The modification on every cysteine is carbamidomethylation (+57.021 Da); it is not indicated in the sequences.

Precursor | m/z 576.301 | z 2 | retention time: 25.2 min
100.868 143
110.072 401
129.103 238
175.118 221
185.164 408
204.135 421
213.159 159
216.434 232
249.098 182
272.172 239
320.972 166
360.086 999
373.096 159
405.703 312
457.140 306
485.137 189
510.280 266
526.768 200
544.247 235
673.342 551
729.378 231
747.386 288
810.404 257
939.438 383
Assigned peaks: {"y1": 175.118, "y2": 272.172, "y4": 510.280, "y5": 673.342, "y6": 810.404, "y6 2+": 405.703, "y7": 939.438, "y8 2+": 526.768, "b2": 213.159, "a2": 185.164, "Imm-H": 110.072}
Proposed sequence: VIEHYTHPR
How sure: high
Alternative assignments: nothing close
Mods: none | Calculated mass: 1150.5883 Da | Share of listed intensity explained: 47% | Cleavages seen: 7 of 8 | Residues the ladder does not order: T6-H7

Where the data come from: Protease for the digest: trypsin. Precursors were fragmented using HCD.